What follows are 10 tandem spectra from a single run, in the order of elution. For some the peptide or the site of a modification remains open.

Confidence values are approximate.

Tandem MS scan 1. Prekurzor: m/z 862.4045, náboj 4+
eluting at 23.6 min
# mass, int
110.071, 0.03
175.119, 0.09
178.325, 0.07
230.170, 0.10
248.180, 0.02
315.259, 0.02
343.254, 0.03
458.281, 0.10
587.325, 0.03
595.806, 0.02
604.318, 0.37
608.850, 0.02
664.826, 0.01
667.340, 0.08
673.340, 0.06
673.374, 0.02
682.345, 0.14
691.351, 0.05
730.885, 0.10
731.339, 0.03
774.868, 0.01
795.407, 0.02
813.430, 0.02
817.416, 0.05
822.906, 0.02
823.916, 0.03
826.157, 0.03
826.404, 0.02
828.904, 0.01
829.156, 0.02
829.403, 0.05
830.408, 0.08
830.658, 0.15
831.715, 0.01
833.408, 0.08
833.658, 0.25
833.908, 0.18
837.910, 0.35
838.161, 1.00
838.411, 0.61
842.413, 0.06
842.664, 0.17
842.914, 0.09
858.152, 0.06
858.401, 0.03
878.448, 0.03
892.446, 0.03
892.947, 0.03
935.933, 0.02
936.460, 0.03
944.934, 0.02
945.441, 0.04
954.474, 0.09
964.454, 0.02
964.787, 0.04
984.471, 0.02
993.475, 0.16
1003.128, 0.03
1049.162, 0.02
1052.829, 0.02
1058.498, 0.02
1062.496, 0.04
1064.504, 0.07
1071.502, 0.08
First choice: [+229.1629]-IDASK[+229.1629]NEEDEGHSNSS[+79.9663]PRHTEAAAAQR selected as M+1
Estimated confidence: 60%
Next best: [+229.1629]-IDASK[+229.1629]NEEDEGHS[+79.9663]N[+0.9840]SSPRHTEAAAAQR (confidence 30%)
Fragment annotation (top candidate): y(11) 2+ = 604.318 | y(13)-H3PO4 2+ = 682.345 | b(2) = 458.281 | cleaved tag = 230.170 | b(9) 2+ = 730.885 | y(1) = 175.119 | y(9) = 954.474 | y(8) = 817.416 | b(12) 2+ M+1 = 892.947 | y(6) = 587.325 | Imm-H = 110.071 | b(1) = 343.254 | b(11) 2+ = 823.916 | y(9)-H2O = 936.460 | b(12) 2+ = 892.446 | y(13) 2+ = 731.339 | b(7) 2+ = 608.850 | a(1) = 315.259 | b(14)-NH3 2+ = 984.471 | y(11)-NH3 2+ = 595.806 | b(10) 2+ = 795.407 | b(8) 2+ = 673.374

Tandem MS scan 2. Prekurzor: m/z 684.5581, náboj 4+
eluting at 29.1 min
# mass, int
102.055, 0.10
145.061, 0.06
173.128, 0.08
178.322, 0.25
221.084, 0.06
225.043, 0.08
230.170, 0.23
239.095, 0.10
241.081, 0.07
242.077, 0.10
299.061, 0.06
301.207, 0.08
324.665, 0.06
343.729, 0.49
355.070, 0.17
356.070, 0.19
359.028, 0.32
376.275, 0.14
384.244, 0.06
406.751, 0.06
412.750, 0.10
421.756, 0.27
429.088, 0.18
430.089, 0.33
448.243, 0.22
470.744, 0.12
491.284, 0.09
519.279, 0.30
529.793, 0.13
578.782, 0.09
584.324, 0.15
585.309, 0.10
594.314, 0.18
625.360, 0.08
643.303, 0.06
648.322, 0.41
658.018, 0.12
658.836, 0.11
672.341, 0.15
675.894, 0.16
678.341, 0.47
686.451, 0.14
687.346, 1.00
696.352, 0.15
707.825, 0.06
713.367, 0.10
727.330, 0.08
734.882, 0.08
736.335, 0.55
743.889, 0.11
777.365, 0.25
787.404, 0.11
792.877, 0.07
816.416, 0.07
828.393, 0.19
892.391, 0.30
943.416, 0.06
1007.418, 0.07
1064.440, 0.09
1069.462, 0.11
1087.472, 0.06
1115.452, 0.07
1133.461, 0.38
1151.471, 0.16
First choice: [+229.1629]-AM[+15.9949]AEEDN[+0.9840]GSIGEETDS[+79.9663]SPGRK[+229.1629]
Estimated confidence: 90%
Fragment annotation: y(11)-H3PO4 2+ = 687.346 | y(11) 2+ = 736.335 | y(4) 2+ = 343.729 | b(4) = 648.322 | b(9)-H2O = 1133.461 | b(3) = 519.279 | b(6) = 892.391 | y(6)-H3PO4 2+ = 421.756 | b(5) = 777.365 | cleaved tag = 230.170 | b(2) = 448.243 | b(6)-CH4SO = 828.393 | y(9)-H3PO4 2+ = 594.314 | b(9) = 1151.471 | b(4)-CH4SO = 584.324 | y(1) = 376.275 | y(4) = 686.451 | y(8)-H3PO4 2+ = 529.793 | y(6) 2+ = 470.744 | y(10)-H3PO4 2+ = 658.836 | y(12)-H3PO4 2+ = 743.889 | y(13)-H3PO4 2+ = 787.404 | b(5)-CH4SO = 713.367 | Imm-E = 102.055 | y(8) 2+ = 578.782 | b(8) = 1064.440 | a(3) = 491.284 | y(11)-H2O 2+ = 727.330 | b(1) = 301.207 | b(7) = 1007.418 | y(12) 2+ = 792.877 | b(9)-CH4SO = 1087.472 | y(10) 2+ = 707.825 | b(7)-CH4SO = 943.416 | int GS = 145.061 | y(9) 2+ = 643.303 | b(2)-CH4SO = 384.244

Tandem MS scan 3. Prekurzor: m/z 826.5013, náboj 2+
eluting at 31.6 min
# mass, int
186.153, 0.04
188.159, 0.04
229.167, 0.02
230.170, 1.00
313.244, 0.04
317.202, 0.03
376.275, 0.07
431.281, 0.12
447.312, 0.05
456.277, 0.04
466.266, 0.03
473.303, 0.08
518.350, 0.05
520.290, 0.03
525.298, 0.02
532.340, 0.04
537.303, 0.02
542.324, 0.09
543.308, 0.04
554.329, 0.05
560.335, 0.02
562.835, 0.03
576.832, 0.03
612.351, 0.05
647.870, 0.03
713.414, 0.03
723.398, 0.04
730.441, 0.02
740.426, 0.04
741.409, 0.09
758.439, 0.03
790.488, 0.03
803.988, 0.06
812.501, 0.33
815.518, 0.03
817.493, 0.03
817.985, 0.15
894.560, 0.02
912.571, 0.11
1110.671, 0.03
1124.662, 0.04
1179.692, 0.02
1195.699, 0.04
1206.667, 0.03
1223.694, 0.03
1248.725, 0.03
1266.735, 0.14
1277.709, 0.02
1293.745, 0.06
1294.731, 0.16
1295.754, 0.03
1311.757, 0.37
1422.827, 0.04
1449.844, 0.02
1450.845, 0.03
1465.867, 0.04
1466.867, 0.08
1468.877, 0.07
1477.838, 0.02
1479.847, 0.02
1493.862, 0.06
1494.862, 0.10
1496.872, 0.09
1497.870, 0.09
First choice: [+229.1629]-SRS[-18.0106]PTPPSIAAK[+229.1629]
Estimated confidence: 65%
Next best: [+229.1629]-SRSPT[-18.0106]PPSIAAK[+229.1629] (confidence 20%)
Localization is not certain.
Fragment annotation (top candidate): cleaved tag = 230.170 | p-NH3 2+ = 817.985 | y(7) = 912.571 | b(3) = 542.324 | b(2) = 473.303 | y(1) = 376.275 | y(2) = 447.312 | y(3) = 518.350 | b(5) = 740.426 | b(2)-NH3 = 456.277 | b(5)-NH3 = 723.398 | p-H2O 2+ = 817.493 | b(1) = 317.202 | y(9) = 1110.671 | y(6) = 815.518 | y(10) = 1179.692 | b(3)-NH3 = 525.298 | y(7)-H2O = 894.560

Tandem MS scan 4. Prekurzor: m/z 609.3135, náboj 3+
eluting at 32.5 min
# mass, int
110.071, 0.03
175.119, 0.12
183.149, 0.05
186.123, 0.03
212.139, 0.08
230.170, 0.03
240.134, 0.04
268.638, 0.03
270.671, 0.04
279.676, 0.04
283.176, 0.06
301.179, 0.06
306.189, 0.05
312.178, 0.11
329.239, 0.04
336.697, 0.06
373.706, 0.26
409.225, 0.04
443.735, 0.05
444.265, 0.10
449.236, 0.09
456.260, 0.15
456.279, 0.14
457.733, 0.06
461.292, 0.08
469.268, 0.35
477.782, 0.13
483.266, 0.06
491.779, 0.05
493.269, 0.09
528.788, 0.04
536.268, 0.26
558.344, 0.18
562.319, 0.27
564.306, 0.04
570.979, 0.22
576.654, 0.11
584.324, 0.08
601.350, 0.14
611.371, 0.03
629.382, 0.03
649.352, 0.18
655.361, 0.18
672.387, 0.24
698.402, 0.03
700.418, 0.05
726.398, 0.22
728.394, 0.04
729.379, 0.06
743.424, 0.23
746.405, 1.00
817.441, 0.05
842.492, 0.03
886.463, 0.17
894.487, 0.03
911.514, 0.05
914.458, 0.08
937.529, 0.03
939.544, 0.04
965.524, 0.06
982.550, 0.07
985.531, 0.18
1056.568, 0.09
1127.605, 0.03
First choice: [+229.1629]-VDRAAVS[+79.9663]APLSHHR selected as M+1
Estimated confidence: 99%
Fragment annotation: y(6) = 746.405 | y(6) 2+ = 373.706 | y(4) = 536.268 | y(9)-H3PO4 = 985.531 | y(5) = 649.352 | y(8)-H3PO4 = 886.463 | y(1) = 175.119 | y(2) = 312.178 | b(2) = 444.265 | y(10)-H3PO4 = 1056.568 | y(9)-H3PO4 2+ = 493.269 | y(3) = 449.236 | y(6)-NH3 = 729.379 | y(8)-H3PO4 2+ = 443.735 | y(7) = 817.441 | y(11)-H3PO4 2+ = 564.306 | y(10)-H3PO4 2+ = 528.788 | y(7) 2+ = 409.225 | y(6)-H2O = 728.394 | b(1) = 329.239 | Imm-H = 110.071 | y(4) 2+ = 268.638 | cleaved tag = 230.170 | y(11)-H3PO4 = 1127.605

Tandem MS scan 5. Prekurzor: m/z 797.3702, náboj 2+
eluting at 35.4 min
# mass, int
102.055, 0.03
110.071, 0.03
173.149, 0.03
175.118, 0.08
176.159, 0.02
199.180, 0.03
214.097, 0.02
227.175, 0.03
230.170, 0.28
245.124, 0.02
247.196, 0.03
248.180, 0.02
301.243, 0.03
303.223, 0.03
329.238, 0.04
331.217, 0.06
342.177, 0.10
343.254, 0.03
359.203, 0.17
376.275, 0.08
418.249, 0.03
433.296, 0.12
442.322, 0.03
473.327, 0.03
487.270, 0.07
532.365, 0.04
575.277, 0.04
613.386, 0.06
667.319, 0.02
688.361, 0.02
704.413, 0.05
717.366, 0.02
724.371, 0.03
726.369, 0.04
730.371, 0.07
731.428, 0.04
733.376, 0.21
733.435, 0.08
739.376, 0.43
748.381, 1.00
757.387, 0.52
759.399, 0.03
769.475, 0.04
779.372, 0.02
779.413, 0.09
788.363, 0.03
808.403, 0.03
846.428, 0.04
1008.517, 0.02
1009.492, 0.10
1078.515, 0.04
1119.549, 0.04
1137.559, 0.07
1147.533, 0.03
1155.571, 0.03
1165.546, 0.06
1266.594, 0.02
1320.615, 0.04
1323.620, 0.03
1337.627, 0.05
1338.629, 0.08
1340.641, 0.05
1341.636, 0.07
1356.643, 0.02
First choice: [+229.1629]-TSS[+79.9663]YSALSEPSR
Estimated confidence: 98%
Fragment annotation: p-H3PO4 2+ = 748.381 | cleaved tag = 230.170 | y(3) = 359.203 | y(3)-NH3 = 342.177 | y(9) = 1009.492 | y(1) = 175.118 | b(3)-H3PO4 = 487.270 | b(9)-H3PO4 = 1137.559 | b(1) = 331.217 | y(11)-H3PO4 = 1165.546 | y(10)-H3PO4 = 1078.515 | y(8) = 846.428 | y(5) = 575.277 | p-H2O 2+ = 788.363 | a(1) = 303.223 | y(7) = 759.399 | b(2) = 418.249 | b(6)-H3PO4 = 808.403 | Imm-E = 102.055 | b(8)-H3PO4 = 1008.517 | y(2)-NH3 = 245.124 | y(6) = 688.361

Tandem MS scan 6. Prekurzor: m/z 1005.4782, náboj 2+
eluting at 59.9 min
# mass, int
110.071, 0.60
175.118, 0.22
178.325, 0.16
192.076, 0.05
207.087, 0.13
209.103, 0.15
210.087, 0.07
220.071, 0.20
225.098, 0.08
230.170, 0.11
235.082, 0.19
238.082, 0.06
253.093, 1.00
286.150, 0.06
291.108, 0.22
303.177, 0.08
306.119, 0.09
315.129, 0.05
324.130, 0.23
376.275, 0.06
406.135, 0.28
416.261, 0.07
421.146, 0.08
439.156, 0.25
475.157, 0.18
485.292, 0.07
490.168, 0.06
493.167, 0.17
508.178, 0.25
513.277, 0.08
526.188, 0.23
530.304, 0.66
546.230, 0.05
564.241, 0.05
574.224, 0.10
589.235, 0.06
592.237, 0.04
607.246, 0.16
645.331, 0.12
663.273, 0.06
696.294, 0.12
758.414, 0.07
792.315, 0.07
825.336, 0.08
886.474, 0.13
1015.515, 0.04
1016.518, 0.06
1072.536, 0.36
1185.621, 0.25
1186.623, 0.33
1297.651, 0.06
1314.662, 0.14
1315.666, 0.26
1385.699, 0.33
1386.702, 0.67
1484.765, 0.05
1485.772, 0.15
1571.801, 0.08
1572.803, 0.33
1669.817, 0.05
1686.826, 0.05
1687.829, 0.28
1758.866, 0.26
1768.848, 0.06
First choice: [+229.1629]-DT[+79.9663]VAELGEQIDNLQR
Estimated confidence: 90%
Fragment annotation: y(4) = 530.304 | y(9) = 1072.536 | y(12) = 1385.699 | y(10) M+1 = 1186.623 | y(10) = 1185.621 | y(1) = 175.118 | y(11) = 1314.662 | y(7) = 886.474 | y(5) = 645.331 | cleaved tag = 230.170 | y(2) = 303.177 | y(4)-NH3 = 513.277 | y(6) = 758.414 | y(3) = 416.261 | y(2)-NH3 = 286.150 | y(8) M+1 = 1016.518 | int GEQ = 315.129 | y(13) = 1484.765 | y(8) = 1015.515

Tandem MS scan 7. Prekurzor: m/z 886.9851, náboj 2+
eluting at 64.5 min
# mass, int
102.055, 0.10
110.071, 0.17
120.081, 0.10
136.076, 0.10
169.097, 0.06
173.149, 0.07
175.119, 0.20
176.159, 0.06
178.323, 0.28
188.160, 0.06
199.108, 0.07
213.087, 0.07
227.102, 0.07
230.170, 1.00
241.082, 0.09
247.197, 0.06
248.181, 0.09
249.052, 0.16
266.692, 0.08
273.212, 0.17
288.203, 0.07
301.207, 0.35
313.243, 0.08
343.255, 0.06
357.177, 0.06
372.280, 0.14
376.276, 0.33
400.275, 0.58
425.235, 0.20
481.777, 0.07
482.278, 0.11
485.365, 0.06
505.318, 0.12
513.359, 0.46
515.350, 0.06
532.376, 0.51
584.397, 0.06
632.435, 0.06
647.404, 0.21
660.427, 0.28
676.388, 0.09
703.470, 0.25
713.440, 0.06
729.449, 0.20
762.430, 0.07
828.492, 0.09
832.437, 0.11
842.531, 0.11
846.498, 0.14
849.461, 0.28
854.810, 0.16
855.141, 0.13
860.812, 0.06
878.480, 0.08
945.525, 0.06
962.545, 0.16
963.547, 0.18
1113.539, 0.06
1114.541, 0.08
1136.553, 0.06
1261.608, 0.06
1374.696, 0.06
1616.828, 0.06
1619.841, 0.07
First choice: [+229.1629]-AVLFC[+45.9877]LSDDK[+229.1629]R selected as M+2
Estimated confidence: 99%
Fragment annotation: cleaved tag = 230.170 | b(2) = 400.275 | y(2) = 532.376 | b(3) = 513.359 | b(1) = 301.207 | b(4) = 660.427 | y(5) = 849.461 | y(3) = 647.404 | y(1) = 175.119 | y(5) 2+ = 425.235 | y(6) M+1 = 963.547 | a(1) = 273.212 | y(6) = 962.545 | a(2) = 372.280 | y(6) 2+ M+1 = 482.278 | y(5)-NH3 = 832.437 | Imm-F = 120.081 | y(4) = 762.430 | y(6) 2+ = 481.777 | y(6)-NH3 = 945.525 | a(3) = 485.365 | y(2)-NH3 = 515.350 | a(4) = 632.435

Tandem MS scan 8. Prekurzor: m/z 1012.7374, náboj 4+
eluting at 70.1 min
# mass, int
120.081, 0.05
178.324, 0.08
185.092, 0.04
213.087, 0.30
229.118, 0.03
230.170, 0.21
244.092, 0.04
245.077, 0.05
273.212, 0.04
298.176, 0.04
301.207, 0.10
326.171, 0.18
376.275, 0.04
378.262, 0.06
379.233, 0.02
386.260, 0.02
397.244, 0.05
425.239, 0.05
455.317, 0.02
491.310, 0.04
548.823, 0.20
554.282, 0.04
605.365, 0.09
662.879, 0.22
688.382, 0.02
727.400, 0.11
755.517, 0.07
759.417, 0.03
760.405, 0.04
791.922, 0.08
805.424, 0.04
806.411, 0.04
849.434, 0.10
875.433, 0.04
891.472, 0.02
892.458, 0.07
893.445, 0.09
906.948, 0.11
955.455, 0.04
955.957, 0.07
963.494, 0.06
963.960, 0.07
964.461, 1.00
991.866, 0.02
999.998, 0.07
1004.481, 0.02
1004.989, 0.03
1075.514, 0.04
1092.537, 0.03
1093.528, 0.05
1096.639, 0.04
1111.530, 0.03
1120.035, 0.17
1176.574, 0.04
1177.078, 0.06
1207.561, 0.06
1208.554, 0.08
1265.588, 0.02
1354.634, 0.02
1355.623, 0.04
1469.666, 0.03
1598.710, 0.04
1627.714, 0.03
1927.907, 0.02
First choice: [+229.1629]-APK[+229.1629]PEDIDEEDDDVPDLVENFDEASK[+229.1629]N[+0.9840]EAN
Estimated confidence: 85%
Next best: [+229.1629]-APK[+229.1629]PEDIDEEDDDVPDLVENFDEASK[+229.1629]NEAN[+0.9840] (confidence 5%)
Localization is not certain.
Fragment annotation (top candidate): b(13) 2+ = 964.461 | int PD = 213.087 | b(8) 2+ = 662.879 | cleaved tag = 230.170 | b(6) 2+ = 548.823 | int PDL = 326.171 | b(16) 2+ = 1120.035 | b(12) 2+ = 906.948 | b(9) 2+ = 727.400 | b(11) 2+ = 849.434 | b(1) = 301.207 | b(7) 2+ = 605.365 | b(10) 2+ = 791.922 | y(6) = 892.458 | b(3) = 755.517 | b(13)-NH3 2+ = 955.957 | b(17) 2+ M+1 = 1177.078 | y(7) = 963.494 | b(3) 2+ = 378.262 | y(9) = 1207.561 | int VPDL = 425.239 | Imm-F = 120.081 | int ED = 245.077 | b(5) 2+ = 491.310 | int PDLVE = 554.282 | b(13)-H2O 2+ = 955.455 | a(1) = 273.212 | int PD-CO = 185.092 | y(6)-NH3 = 875.433 | b(6) = 1096.639 | y(8)-NH3 = 1075.514 | b(17) 2+ = 1176.574 | int EN = 244.092 | y(5) = 805.424 | b(14)-H2O 2+ = 1004.989 | int DI = 229.118 | b(16)-NH3 2+ = 1111.530 | y(8) = 1092.537 | y(10) = 1354.634 | int PK[+229.1629] = 455.317 | b(13) = 1927.907

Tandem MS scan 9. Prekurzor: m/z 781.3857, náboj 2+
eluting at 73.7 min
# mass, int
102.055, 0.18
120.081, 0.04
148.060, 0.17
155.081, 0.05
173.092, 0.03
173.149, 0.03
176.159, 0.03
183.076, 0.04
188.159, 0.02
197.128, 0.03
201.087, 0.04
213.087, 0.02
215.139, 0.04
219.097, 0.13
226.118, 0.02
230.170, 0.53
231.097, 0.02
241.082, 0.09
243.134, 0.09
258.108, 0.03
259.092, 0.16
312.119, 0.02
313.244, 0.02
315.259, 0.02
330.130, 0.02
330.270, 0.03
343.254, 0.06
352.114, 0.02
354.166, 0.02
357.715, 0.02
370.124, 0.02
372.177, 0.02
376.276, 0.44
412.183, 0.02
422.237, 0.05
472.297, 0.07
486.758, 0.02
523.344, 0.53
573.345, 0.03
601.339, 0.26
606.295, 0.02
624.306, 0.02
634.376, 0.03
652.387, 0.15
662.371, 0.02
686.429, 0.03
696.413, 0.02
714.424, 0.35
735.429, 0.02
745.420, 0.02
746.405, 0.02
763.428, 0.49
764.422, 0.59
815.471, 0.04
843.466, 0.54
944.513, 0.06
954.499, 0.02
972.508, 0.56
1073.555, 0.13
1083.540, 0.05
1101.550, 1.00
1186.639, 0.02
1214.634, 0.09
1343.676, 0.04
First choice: [+229.1629]-IEELEEEIEAE
Estimated confidence: 50%
Next best: [+229.1629]-IEELEEELEAE (confidence 50%)
Leucine and isoleucine cannot be told apart here.
Fragment annotation (top candidate): b(7) = 1101.550 | b(6) = 972.508 | b(5) = 843.466 | cleaved tag = 230.170 | b(4) = 714.424 | b(3) = 601.339 | Imm-E = 102.055 | y(1) = 148.060 | int EE = 259.092 | y(2) = 219.097 | a(7) = 1073.555 | int EE-H2O = 241.082 | b(8) = 1214.634 | int EL = 243.134 | b(2) = 472.297 | a(6) = 944.513 | b(1) = 343.254 | b(7)-H2O = 1083.540 | a(5) = 815.471 | y(2)-H2O = 201.087 | int EL-CO = 215.139 | b(9) = 1343.676 | a(3) = 573.345 | a(4) = 686.429 | b(6)-H2O = 954.499 | a(1) = 315.259 | b(4)-H2O = 696.413 | int EE-CO = 231.097 | y(3)-H2O = 330.130 | int EEL-H2O = 354.166 | a(8) = 1186.639 | int EEL = 372.177

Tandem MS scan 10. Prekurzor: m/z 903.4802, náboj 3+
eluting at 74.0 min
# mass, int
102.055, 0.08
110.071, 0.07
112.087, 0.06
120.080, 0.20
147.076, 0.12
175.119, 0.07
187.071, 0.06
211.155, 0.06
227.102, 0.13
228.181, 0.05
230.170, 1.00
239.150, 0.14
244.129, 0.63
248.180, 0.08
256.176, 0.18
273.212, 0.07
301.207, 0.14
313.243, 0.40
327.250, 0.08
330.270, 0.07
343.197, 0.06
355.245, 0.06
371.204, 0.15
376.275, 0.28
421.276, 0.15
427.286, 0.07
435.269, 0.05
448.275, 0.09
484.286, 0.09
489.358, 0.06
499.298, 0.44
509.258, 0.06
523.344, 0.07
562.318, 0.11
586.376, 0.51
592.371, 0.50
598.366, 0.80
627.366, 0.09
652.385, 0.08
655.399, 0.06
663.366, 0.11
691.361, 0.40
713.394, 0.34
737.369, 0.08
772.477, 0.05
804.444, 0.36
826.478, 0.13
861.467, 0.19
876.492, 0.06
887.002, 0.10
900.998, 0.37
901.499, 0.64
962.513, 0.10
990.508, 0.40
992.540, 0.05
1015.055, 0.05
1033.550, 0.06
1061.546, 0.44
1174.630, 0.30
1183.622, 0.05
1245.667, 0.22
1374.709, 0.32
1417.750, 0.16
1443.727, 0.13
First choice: [+229.1629]-AFNELGEALAEC[+45.9877]K[+229.1629]LDVRVPQ selected as M+2
Estimated confidence: 99%
Fragment annotation: cleaved tag = 230.170 | y(5) = 598.366 | y(2) = 244.129 | int K[+229.1629]LD = 586.376 | y(8) 2+ = 592.371 | y(4) = 499.298 | b(8) = 1061.546 | b(7) = 990.508 | b(4) = 691.361 | b(5) = 804.444 | y(6) = 713.394 | b(11) = 1374.709 | b(9) = 1174.630 | b(10) = 1245.667 | Imm-F = 120.080 | b(6) = 861.467 | int VR = 256.176 | int DVR = 371.204 | b(1) = 301.207 | y(7) = 826.478 | y(2)-NH3 = 227.102 | y(1) = 147.076 | b(3) = 562.318 | a(4) = 663.366 | a(7) = 962.513 | b(2) = 448.275 | int LDVR = 484.286 | Imm-E = 102.055 | a(1) = 273.212 | y(3) = 343.197 | int GE = 187.071 | int VRV = 355.245 | a(8) = 1033.550 | Imm-R-NH3 = 112.087 | int VR-CO = 228.181

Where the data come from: The sample material stems from Mus musculus. Sample conditions: strain: C57BL/6J; material: quadriceps muscle; extract: TiO2 phosphopeptide enrichment (acetyl-lysine flow-through); sex: female; mixed groups: young, aged, aged + Corylin, pooled reference. The digestion used trypsin. Note that the instrument was Orbitrap Fusion Lumos.